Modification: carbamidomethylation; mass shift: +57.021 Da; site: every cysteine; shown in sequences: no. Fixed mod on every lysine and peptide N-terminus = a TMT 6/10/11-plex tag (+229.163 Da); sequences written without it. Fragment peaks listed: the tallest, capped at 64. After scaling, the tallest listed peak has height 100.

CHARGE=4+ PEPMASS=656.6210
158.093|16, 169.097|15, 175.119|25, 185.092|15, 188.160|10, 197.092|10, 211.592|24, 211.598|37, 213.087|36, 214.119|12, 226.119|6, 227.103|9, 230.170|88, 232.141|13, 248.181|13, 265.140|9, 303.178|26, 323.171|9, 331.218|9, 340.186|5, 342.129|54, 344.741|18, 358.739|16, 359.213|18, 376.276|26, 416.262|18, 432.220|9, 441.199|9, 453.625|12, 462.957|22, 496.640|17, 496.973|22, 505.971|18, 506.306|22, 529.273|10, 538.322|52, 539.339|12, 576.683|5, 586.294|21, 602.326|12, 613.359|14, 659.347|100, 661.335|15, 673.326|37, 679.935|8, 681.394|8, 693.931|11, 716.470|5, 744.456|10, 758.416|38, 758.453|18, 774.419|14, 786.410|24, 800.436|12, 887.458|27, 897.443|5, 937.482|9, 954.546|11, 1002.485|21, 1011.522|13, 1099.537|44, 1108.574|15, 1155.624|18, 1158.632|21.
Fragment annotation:
y1+ 175.119
y2+ 232.141
y3+ 303.178
y4+ 432.220
y5+ 529.273
y5++ 265.140
y6+ 586.294
y7+ 673.326
y8+ 786.410
y10+ 1011.522
y11+ 1108.574
b2+ 716.470
b2++ 358.739
b6++ 693.931
b6+++ 462.957
b7++ 758.453
b7+++ 505.971
b8+++ 538.322
b10+++ 613.359
y1-NH3+ 158.093
y9-NH3+ 897.443
internal-PPQ 323.171
internal-PSKEE 800.436
whole tag 230.170
b7+++ M+1 506.306
Possible identities:
#1 KEPSKEEPPQLSGPEAGR, 0.98
Modified residues: only the fixed ones | Formula: C106[13C]12H194N27[15N]3O36 | Monoisotopic mass: 2622.4586 Da | Bond coverage: 12 of 17 | Observed mass: 2622.455 Da | Order taken from the database: K1-E2, P3-E6, P9-Q10

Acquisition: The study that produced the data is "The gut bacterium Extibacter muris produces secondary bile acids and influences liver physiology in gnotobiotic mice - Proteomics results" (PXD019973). The sample analysed here came from Mus musculus. Recorded for this sample: material: liver. Proteolysis was carried out with trypsin. The instrument was Q Exactive HF.